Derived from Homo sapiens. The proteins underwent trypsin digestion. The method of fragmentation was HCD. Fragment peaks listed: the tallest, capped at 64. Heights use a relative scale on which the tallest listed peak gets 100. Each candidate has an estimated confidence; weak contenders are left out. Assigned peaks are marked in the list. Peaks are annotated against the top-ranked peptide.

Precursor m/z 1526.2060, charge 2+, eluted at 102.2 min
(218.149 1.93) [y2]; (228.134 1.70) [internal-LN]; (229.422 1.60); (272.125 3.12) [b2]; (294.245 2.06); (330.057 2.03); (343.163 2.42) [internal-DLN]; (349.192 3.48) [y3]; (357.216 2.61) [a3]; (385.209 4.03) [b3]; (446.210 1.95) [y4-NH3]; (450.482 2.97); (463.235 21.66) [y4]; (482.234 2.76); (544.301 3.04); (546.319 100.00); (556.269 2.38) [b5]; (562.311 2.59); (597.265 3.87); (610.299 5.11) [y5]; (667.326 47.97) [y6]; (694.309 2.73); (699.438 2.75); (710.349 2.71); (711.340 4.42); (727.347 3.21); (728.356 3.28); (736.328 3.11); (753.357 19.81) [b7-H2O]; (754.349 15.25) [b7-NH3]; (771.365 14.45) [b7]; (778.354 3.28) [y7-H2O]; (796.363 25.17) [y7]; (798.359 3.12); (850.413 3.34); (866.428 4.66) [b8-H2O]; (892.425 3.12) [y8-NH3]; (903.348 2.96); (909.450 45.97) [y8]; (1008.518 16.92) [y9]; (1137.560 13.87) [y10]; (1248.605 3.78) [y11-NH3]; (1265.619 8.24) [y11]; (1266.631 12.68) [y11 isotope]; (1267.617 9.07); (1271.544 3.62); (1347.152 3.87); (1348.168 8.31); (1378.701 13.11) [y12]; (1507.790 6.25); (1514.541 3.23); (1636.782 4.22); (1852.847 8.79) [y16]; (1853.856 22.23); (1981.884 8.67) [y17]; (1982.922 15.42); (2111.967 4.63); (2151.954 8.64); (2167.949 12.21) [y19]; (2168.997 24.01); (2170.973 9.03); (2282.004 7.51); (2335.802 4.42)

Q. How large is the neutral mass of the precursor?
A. The m/z less the proton mass (1.00728), all multiplied by 2, is 3050.397 Da.

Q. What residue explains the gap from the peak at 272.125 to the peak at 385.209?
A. The match is leucine or isoleucine (L/I): gap 113.084, residue mass 113.084.

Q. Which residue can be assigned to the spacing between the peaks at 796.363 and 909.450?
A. Here the gap is 113.087, a match for leucine or isoleucine (L/I) with its residue mass of 113.084.

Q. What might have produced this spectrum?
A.
1. (+43.01)-LDLNGNTLGEEGC(+57.02)EQLQEVLEGFNMAK, 0.99

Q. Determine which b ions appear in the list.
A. b2, b3, b5 and b7.

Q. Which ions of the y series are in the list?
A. y2, y3, y4, y5, y6, y7, y8, y9, y10, y11, y12, y16, y17 and y19.

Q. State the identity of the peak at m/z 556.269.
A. m/z 556.269 = b5; the first 5 residues (LDLNG), charge 1+.